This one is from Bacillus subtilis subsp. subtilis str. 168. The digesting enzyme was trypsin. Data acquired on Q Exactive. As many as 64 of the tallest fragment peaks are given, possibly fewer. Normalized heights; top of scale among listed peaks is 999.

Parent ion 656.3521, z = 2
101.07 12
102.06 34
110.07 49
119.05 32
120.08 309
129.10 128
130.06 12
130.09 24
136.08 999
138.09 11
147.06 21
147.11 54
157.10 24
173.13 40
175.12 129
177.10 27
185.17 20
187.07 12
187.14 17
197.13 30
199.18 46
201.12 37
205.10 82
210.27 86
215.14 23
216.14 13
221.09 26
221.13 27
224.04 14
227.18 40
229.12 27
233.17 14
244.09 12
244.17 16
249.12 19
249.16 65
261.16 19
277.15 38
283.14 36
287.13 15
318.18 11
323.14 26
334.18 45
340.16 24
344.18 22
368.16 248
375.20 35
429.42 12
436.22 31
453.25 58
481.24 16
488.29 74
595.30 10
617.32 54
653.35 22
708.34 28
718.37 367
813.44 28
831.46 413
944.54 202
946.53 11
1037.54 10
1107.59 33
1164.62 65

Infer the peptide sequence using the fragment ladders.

The uncharged mass of the precursor at m/z 656.3521 (2+) is 1310.690 Da.

y ladder, starting at 19.018 for water plus a proton, read from the C-terminus:
y1 175.12: +156.10 = R
y3 375.20: +200.08 = a mass that would fit A + E, or C + P
y4 488.29: +113.09 = L/I
y5 617.32: +129.03 = E
y6 718.37: +101.05 = T
y7 831.46: +113.09 = L/I
y8 944.54: +113.08 = L/I
y9 1107.59: +163.05 = Y
y10 1164.62: +57.03 = G
From the end of the y ladder to the whole peptide (MH+): 147.08 = F

The b series goes from the N-terminus, and its starting value is a proton (1.007):
b2 205.10: +204.09 = a mass that would fit F + G
b3 368.16: +163.06 = Y
b4 481.24: +113.08 = L/I

These singly charged ions give only part of the sequence: FGYLLTEL(200.08 Da)R. Leu and Ile weigh the same, so both are written L.

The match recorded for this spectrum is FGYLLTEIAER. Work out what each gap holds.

200.08 Da is AE, whose residues add up to 200.080.
Whole peptide: calculated 1310.687 Da, measured 1310.690.

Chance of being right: 99%
Fragment assignments: E immonium = 102.06; F immonium = 120.08; Y immonium = 136.08; y1 = 175.12; a2 = 177.10; internal-LT-28 = 187.14; internal-LT-18 = 197.13; internal-LL-28 = 199.18; b2 = 205.10; internal-LT = 215.14; internal-GY = 221.09; internal-LL = 227.18; internal-YL-28 = 249.16; internal-YL = 277.15; y2-17 = 287.13; internal-GYL = 334.18; a3 = 340.16; internal-LTE = 344.18; b3 = 368.16; y3 = 375.20; a4 = 453.25; b4 = 481.24; y4 = 488.29; y5 = 617.32; y6 = 718.37; y7 = 831.46; y8 = 944.54; y9 = 1107.59; y10 = 1164.62